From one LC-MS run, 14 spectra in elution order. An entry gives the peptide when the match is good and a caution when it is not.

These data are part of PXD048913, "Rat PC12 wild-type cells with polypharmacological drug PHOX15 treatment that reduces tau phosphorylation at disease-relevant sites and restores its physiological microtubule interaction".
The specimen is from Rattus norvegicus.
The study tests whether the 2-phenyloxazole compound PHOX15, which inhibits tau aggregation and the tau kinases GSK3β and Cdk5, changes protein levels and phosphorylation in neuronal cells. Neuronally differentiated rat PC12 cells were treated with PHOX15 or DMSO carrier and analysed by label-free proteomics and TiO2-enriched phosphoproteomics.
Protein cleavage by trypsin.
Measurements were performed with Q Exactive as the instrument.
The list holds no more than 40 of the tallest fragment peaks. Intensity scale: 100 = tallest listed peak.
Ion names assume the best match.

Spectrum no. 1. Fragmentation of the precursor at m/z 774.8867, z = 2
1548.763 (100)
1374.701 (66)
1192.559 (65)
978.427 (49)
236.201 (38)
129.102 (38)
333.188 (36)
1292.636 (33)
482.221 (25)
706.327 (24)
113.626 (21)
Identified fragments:
333.188,y3
978.427,y8
1192.559,y10
1548.763,precursor
First choice: KEVTIEC(cam)QIDGTR
Estimated confidence: fairly high, 90%
Monoisotopic mass: 1547.7614 Da; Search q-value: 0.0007

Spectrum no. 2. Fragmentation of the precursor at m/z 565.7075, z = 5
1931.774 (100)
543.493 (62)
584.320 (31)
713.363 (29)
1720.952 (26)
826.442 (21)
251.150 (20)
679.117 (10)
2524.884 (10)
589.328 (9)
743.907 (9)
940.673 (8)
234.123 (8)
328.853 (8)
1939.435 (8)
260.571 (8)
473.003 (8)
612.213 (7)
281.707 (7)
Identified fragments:
584.320,y4
713.363,y5
826.442,y6
251.150,b2
328.853,b8(3+)
First choice: IHHLETRPAQRPLAGSPHLEYFVR
Estimated confidence: low, 60%
Other candidates: another sequence or form - low, 40%

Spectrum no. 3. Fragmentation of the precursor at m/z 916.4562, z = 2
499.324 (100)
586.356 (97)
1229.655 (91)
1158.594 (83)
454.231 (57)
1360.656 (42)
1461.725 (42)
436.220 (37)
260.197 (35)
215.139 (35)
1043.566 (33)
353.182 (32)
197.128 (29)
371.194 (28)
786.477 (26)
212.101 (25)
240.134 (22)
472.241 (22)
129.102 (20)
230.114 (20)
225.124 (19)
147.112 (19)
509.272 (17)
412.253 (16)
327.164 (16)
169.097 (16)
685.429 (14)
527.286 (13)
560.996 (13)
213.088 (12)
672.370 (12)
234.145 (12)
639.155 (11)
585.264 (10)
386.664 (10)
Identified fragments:
147.112,y1
260.197,y2
499.324,y5
586.356,y6
685.429,y7
786.477,y8
1043.566,y10
1158.594,y11
1229.655,y12
1360.656,y13
1461.725,y14
371.194,b3
472.241,b4
129.102,y1-H2O
225.124,b2-H2O
353.182,b3-H2O
454.231,b4-H2O
585.264,b5-H2O
215.139,a2
169.097,PA internal
212.101,QT-H2O internal
230.114,QT internal
240.134,PAA internal
327.164,SPAA internal
First choice: ELQTMADQETVSPAAIK
Estimated confidence: high, 99%
Monoisotopic mass: 1830.9033 Da; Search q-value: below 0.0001

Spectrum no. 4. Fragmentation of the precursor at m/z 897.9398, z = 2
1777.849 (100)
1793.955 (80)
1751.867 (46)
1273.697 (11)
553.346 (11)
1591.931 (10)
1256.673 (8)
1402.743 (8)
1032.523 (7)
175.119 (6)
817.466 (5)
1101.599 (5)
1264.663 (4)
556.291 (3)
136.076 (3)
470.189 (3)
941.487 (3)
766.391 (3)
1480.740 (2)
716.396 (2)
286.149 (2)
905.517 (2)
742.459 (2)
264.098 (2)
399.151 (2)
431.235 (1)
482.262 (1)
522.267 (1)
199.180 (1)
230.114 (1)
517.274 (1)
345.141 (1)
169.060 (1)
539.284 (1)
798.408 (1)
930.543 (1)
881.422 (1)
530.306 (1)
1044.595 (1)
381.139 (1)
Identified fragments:
175.119,y1
553.346,y5
716.396,y6
817.466,y7
930.543,y8
1044.595,y9
1101.599,y10
1264.663,y11
1480.740,y13
169.060,b2-NH3
136.076,immonium Y
First choice: GQESEYGNITYPPALR
Estimated confidence: fairly high, 90%
Monoisotopic mass: 1793.8584 Da; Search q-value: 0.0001

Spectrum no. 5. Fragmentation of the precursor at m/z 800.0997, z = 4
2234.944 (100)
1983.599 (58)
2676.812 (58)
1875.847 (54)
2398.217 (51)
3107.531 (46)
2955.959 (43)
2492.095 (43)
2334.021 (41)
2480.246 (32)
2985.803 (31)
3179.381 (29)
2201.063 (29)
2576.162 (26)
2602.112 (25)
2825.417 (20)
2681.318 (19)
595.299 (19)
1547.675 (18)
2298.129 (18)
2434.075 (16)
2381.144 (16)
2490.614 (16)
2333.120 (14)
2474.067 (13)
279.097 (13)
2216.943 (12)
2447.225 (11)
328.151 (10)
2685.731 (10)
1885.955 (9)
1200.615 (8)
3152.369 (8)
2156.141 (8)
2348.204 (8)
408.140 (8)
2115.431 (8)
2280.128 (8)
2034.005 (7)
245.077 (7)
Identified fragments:
595.299,y4
1547.675,y11
1875.847,y15
2234.944,y18
2334.021,y19
2492.095,y21
2216.943,y18-H2O
2474.067,y21-H2O
2602.112,y22-H2O
408.140,YDE internal
First choice: AVYDEQGTVDEDSAGLHQDRDWDAYWR
Estimated confidence: low, 60%
Other candidates: another sequence or form - low, 40%

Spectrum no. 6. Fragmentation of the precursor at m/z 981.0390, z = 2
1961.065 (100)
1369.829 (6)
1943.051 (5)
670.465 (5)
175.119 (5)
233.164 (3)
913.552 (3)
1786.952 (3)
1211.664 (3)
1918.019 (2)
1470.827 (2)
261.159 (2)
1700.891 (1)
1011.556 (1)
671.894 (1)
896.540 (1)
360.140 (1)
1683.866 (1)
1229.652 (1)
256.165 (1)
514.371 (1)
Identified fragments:
175.119,y1
514.371,y4
670.465,y5
913.552,y7
1470.827,y12
1700.891,y14
261.159,b2
1786.952,b15
896.540,y7-NH3
1011.556,y8-NH3
1211.664,y10-NH3
1683.866,y14-NH3
233.164,a2
1961.065,precursor
360.140,TEE internal
First choice: FLTEELSLDQDRIIIR
Estimated confidence: fairly high, 90%
Monoisotopic mass: 1960.0629 Da; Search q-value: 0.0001

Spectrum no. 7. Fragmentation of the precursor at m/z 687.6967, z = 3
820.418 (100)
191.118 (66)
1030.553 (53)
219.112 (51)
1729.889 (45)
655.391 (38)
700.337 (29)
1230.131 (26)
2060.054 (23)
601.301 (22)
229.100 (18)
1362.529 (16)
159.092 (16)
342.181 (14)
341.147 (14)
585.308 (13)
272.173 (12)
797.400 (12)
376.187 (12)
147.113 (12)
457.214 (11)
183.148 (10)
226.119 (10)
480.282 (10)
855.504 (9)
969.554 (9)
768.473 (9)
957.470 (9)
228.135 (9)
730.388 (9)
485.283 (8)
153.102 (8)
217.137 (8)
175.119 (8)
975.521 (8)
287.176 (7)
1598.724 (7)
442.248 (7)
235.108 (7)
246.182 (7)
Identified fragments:
147.113,y1
246.182,y2
480.282,y4
820.418,y7
1030.553,y9
1729.889,y15
219.112,b2
191.118,a2
226.119,PQ internal
229.100,PM internal
235.108,FS internal
341.147,PQD internal
457.214,PMLD internal
585.308,PMLDK internal
700.337,PMLDKD internal
First choice: AFLPMLDKDPLPQDFSVK
Estimated confidence: fairly high, 90%
Monoisotopic mass: 2060.0652 Da; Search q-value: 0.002

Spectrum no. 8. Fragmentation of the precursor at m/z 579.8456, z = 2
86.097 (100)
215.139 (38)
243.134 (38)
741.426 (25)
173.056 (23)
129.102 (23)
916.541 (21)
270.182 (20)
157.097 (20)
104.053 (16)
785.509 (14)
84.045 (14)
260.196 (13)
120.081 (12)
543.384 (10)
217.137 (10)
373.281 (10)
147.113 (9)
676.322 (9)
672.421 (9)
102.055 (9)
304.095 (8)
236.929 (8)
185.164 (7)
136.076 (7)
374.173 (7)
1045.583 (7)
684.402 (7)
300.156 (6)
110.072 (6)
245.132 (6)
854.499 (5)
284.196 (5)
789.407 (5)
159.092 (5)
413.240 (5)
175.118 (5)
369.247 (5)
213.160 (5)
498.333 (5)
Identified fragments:
147.113,y1
260.196,y2
373.281,y3
543.384,y5
672.421,y6
785.509,y7
916.541,y8
1045.583,y9
243.134,b2
374.173,b3
129.102,y1-H2O
215.139,a2
217.137,ML-CO internal
245.132,ML internal
284.196,GIL internal
300.156,LEG internal
413.240,LEGI internal
84.045,immonium E-H2O
86.097,immonium L/I
102.055,immonium E
104.053,immonium M
First choice: LEMLEGILLK
Estimated confidence: high, 99%
Monoisotopic mass: 1157.6730 Da; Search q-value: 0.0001

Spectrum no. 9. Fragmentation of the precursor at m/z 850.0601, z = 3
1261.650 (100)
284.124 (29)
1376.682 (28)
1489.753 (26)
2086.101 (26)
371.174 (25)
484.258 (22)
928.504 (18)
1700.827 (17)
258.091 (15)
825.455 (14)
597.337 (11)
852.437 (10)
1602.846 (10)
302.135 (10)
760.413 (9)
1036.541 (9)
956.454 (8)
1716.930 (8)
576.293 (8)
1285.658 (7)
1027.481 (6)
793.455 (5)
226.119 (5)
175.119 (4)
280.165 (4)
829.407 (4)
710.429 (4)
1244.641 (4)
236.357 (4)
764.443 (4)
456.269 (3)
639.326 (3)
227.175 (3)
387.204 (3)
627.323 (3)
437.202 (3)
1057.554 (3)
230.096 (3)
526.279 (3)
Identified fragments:
175.119,y1
639.326,y5
956.454,y8
1027.481,y9
526.279,b5
627.323,b6
First choice: FAHGITPFEFENMAESTGMYLR
Estimated confidence: fairly high, 90%
Monoisotopic mass: 2547.1563 Da; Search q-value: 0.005
Probably mixed in: ATEYPC(cam)LLILDPQNEFETLRK (3+), giving b3 302.135, y6 793.455, y8 1036.541, y10 1261.650, y11 1376.682, y12 1489.753, y13 1602.846, y17 2086.101

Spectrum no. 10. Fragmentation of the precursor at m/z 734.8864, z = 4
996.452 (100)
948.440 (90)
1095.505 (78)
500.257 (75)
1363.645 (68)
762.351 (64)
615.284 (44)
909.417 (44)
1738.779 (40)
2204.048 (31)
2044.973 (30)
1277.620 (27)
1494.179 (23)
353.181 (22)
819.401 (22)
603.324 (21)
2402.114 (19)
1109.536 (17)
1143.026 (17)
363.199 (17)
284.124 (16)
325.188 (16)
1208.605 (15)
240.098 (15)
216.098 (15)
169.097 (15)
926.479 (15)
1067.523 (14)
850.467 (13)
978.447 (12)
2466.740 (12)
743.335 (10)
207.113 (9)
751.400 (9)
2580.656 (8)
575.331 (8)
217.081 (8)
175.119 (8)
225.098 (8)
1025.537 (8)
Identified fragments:
1363.645,y12
751.400,b7
850.467,b8
First choice: LPIPDSQVLTIDPALPVEDAAEDYARK
Estimated confidence: low, 60%
Other candidates: another sequence or form - low, 40%

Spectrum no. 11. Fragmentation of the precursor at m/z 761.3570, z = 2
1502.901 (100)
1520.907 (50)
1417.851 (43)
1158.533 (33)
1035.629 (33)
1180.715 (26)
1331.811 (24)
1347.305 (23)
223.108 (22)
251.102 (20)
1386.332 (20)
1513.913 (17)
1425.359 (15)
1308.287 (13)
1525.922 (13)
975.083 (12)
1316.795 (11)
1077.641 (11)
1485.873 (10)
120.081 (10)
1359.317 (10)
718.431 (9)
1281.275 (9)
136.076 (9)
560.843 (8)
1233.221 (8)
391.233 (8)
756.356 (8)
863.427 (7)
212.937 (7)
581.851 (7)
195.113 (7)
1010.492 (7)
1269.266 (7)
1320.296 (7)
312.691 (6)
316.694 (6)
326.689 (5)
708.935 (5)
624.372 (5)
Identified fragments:
391.233,y3
1158.533,y9
251.102,b2
223.108,a2
120.081,immonium F
136.076,immonium Y
First choice: SYLPDFC(cam)FTPFK
Estimated confidence: fairly high, 90%
Monoisotopic mass: 1520.7010 Da; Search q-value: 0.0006

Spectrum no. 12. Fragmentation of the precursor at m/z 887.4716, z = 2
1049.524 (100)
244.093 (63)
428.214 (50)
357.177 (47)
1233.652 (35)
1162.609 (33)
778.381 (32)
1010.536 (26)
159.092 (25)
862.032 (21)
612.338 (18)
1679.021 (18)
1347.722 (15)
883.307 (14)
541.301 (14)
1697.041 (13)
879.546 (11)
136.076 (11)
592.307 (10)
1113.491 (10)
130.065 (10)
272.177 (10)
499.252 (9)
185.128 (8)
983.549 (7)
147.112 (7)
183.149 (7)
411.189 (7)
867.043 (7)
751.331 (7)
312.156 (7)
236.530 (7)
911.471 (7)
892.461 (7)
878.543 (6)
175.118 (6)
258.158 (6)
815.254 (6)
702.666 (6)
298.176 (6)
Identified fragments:
147.112,y1
592.307,y5
778.381,y7
1049.524,y10
1162.609,y11
1233.652,y12
244.093,b2
357.177,b3
428.214,b4
541.301,b5
612.338,b6
411.189,b4-NH3
185.128,LA internal
First choice: DQLALAIGTLGENMSLK
Estimated confidence: high, 99%
Monoisotopic mass: 1772.9342 Da; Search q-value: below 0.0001

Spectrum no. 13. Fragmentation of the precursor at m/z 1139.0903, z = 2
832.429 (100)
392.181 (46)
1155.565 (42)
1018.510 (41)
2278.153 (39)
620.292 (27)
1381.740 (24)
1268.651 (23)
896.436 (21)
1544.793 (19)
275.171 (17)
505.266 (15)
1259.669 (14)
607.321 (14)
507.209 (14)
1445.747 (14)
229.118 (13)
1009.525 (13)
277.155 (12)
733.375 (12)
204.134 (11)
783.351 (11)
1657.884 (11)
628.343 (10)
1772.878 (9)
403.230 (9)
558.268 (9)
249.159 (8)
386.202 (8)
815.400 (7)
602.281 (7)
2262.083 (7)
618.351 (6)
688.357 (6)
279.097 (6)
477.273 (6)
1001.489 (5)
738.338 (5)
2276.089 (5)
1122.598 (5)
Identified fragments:
204.134,y2
275.171,y3
403.230,y4
607.321,y6
832.429,y8
1018.510,y9
1155.565,y10
1268.651,y11
1381.740,y12
1544.793,y13
1657.884,y14
229.118,b2
392.181,b3
505.266,b4
620.292,b5
733.375,b6
896.436,b7
1009.525,b8
1122.598,b9
1259.669,b10
1445.747,b11
386.202,y4-NH3
815.400,y8-NH3
1001.489,y9-NH3
602.281,b5-H2O
477.273,a4
249.159,YL-CO internal
277.155,YL internal
279.097,DY internal
507.209,DYLD internal
558.268,PQGFQ internal
First choice: LDYLDLYLIHWPQGFQAGK
Estimated confidence: high, 99%
Monoisotopic mass: 2276.1630 Da; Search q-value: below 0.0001

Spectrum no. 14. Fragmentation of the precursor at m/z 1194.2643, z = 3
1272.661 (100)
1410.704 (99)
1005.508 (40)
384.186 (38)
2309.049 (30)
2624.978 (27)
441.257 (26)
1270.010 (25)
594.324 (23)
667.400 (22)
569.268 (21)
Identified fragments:
594.324,y5
1005.508,y8
1272.661,y11
1410.704,b12
384.186,PSAQ internal
First choice: DADEPQRLQFPLPSAQWSLEPGIPQWANYVK
Estimated confidence: low, 60%
Other candidates: another sequence or form - low, 40%